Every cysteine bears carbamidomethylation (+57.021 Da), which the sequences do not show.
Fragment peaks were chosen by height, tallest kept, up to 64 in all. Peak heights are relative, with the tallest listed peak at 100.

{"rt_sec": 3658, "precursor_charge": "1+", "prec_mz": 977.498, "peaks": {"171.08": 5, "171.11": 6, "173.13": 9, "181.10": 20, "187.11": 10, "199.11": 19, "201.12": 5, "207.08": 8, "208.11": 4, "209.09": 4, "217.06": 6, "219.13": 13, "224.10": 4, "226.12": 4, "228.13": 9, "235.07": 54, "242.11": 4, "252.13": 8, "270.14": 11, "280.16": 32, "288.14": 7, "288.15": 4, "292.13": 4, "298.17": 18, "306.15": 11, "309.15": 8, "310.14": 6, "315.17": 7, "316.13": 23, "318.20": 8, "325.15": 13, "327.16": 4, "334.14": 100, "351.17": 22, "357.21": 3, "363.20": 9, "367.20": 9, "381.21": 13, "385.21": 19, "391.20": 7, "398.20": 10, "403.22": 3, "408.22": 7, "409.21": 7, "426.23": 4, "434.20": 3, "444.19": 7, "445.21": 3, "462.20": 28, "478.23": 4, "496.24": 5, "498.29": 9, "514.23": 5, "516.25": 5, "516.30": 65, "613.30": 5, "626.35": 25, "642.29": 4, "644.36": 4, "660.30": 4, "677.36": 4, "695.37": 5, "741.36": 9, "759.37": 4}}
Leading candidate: M(ox)SVQPTVSL
Conf.: high
Could also be: none
PTMs: oxidation on M1
Molecular formula: C41H72N10O15S
Theoretical neutral mass: 976.4899 Da
Share of listed intensity explained: 73%
Bond coverage: 5 of 8
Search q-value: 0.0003
Protein: Nucleophosmin (NPM1, P06748)
Position in protein: 81-89
Neutral mass: 976.491 Da
Residues the ladder does not order: M1-S2, P5-T6, S8-L9
Matched peaks:
334.14 b3
516.30 y5
235.07 b2
280.16 int PTV-H2O
462.20 b4
626.35 y6-H2O
181.10 int PT-H2O
199.11 int PT
385.21 int PTVS
298.17 int PTV
219.13 y2
306.15 a3
270.14 b3-CH4SO
398.20 b4-CH4SO
187.11 int SV
498.29 y5-H2O
741.36 b7-H2O
228.13 int VQ
207.08 a2
309.15 int QPT-H2O
318.20 y3
315.17 int SVQ
444.19 b4-H2O
171.11 int PT-CO
695.37 b7-CH4SO
171.08 b2-CH4SO
201.12 y2-H2O
288.15 int TVS
642.29 b6-H2O
226.12 int QP
327.16 int QPT
759.37 b7
660.30 b6
644.36 y6
426.23 int VQPT
434.20 a4

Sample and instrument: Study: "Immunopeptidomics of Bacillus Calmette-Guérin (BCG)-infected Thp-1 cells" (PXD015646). Sample conditions: organism: Homo sapiens infected with Mycobacterium bovis BCG; strain: THP-1; material: macrophage-like cells (PMA-differentiated); treatment: infection with BCG-GFP; extract: HLA class I-bound peptides (W6/32 immunoprecipitation); fraction: pooled odd HPLC fractions. The peptides were not produced by a protease digestion step. Run on Orbitrap Fusion Lumos.